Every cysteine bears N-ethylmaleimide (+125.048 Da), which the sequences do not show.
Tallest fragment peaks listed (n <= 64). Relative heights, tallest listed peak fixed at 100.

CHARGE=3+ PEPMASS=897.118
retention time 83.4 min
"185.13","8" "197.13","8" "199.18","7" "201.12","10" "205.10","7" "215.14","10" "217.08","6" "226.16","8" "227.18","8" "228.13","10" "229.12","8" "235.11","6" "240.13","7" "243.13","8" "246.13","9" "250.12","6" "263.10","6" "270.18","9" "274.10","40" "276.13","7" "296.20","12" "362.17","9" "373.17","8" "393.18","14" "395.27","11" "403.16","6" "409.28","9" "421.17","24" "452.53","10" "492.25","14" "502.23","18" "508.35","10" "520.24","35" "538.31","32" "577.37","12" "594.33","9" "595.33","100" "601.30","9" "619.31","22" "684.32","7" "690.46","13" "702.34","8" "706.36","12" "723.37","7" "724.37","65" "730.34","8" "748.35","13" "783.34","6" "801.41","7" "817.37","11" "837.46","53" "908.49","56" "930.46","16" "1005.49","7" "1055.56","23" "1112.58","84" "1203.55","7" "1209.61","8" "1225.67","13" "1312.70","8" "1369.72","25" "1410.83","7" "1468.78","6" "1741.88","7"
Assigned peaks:
mz,ion
226.16,y2 +AK(+8)
538.31,y5 +PSQ
595.33,y6 +G
724.37,y7 +E
837.46,y8 +I
908.49,y9 +A
1055.56,y10 +F
1112.58,y11 +G
1225.67,y12 +L
1312.70,y13 +S
1369.72,y14 +G
1468.78,y15 +V
1741.88,y18 +GSE
274.10,b3 +SAD
421.17,b4 +F
520.24,b5 +V
619.31,b6 +V
748.35,b7 +E
1005.49,b10 +SIG
706.36,y7-H2O
403.16,b4-H2O
502.23,b5-H2O
601.30,b6-H2O
730.34,b7-H2O
817.37,b8-H2O
930.46,b9-H2O
1203.55,b12-H2O
393.18,a4
492.25,a5
185.13,int(AI)
201.12,int(SI)
205.10,int(GF)
215.14,int(IE-CO)
217.08,int(ES)
229.12,int(VE)
235.11,int(DF-CO)
243.13,int(IE)
263.10,int(DF)
276.13,int(GFA)
362.17,int(DFV)
373.17,int(GSEV)
Top hit: SADFVVESIGSEVGSLGFAIEGPSQAK(+8) (prob. 99%)
Formula: C112[13C]6H185N27[15N]2O42 | Calculated monoisotopic mass: 2688.3374 Da | Matched intensity: 81% | Order taken from the database: S1-D3, S8-I9, S11-E12, P23-Q25, A26-K27

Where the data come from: The digestion used trypsin. Measured on Q Exactive HF (HCD).